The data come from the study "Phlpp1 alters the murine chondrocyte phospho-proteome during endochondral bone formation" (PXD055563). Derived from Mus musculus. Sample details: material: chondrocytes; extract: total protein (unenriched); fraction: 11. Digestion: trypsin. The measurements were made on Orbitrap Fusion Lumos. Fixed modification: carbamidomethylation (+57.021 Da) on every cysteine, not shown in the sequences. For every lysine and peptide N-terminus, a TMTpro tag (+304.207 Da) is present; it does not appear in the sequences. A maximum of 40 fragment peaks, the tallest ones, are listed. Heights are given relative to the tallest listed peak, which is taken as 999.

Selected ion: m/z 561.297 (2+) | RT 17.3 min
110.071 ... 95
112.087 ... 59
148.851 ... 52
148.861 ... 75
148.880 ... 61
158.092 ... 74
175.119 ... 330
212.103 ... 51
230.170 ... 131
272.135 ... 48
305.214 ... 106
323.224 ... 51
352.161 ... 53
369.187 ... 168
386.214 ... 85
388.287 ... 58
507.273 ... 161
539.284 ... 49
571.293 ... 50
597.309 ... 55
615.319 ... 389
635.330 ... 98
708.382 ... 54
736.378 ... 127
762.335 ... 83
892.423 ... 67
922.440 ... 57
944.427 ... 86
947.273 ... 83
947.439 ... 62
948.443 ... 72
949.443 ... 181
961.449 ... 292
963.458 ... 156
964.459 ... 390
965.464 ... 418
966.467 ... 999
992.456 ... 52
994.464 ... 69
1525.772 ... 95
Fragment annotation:
175.119: y1+
386.214: y3+
615.319: y5+
507.273: b2+
635.330: b3+
736.378: b4+
158.092: y1-NH3+
272.135: y2-NH3+
369.187: y3-NH3+
597.309: y5-H2O+
708.382: a4+
112.087: imm. R-NH3
305.214: whole tag
Proposed peptides:
#1 SDQTPNR | high
Formula: C39[13C]7H77N13[15N]2O17
Calculated monoisotopic mass: 1120.5797 Da
Share of listed intensity explained: 31%
Bond coverage: 4 of 6
Species: Mus musculus
Precursor neutral mass: 1120.579 Da
Residues the ladder does not order: S1-D2, P5-N6